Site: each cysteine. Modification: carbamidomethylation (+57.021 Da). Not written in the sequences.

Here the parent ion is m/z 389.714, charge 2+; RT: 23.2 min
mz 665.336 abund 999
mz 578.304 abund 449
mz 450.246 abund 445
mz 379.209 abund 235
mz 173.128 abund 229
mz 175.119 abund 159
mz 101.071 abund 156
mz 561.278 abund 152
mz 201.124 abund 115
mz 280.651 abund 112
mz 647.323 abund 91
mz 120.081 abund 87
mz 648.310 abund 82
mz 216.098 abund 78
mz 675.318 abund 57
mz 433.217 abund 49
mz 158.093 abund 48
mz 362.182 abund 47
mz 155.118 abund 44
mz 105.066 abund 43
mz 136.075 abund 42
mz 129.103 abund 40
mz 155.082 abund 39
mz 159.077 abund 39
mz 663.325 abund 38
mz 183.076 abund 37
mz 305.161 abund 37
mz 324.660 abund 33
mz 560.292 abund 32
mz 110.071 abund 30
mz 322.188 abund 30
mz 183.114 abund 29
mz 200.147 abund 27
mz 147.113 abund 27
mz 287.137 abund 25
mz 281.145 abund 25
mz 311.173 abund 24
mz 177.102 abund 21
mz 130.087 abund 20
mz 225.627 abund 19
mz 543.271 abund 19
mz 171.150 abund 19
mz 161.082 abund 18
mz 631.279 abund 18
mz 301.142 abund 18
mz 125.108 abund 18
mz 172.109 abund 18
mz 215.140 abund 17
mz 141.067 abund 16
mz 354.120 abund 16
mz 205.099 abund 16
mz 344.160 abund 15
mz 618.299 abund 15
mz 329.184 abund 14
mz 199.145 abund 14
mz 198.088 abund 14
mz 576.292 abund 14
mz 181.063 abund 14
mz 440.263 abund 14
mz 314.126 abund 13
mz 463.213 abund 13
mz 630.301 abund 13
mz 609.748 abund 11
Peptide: LSQAGFR
Probability correct: 0.99
Other contenders: none close
Monoisotopic mass: 777.4133 Da
Precursor neutral mass: 777.413 Da
Ions assigned: y1+ 175.119 | y2+ 322.188 | y3+ 379.209 | y4+ 450.246 | y4++ 225.627 | y5+ 578.304 | y6+ 665.336 | b2+ 201.124 | b3+ 329.184 | y1-NH3+ 158.093 | y2-NH3+ 305.161 | y3-NH3+ 362.182 | y4-NH3+ 433.217 | y5-NH3+ 561.278 | y5-NH3++ 281.145 | y6-H2O+ 647.323 | y6-NH3+ 648.310 | y6-NH3++ 324.660 | b2-H2O+ 183.114 | b3-H2O+ 311.173 | a2+ 173.128 | GF-CO internal 177.102 | SQ-H2O internal 198.088 | GF internal 205.099 | SQ internal 216.098 | SQA internal 287.137 | imm. Q 101.071 | imm. F 120.081

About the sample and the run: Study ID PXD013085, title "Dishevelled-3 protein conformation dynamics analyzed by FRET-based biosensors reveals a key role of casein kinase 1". The sample is from Homo sapiens. Conditions of this sample: strain: HEK293; material: immunoprecipitated FLAG-DVL3 gel band from cells; genotype: FLAG-DVL3 overexpression; extract: in-gel trypsin/chymotrypsin digest, unenriched; method: nanoLC-MS/MS DDA HCD, 65 min gradient. The enzyme used for digestion was trypsin. The method of fragmentation was HCD.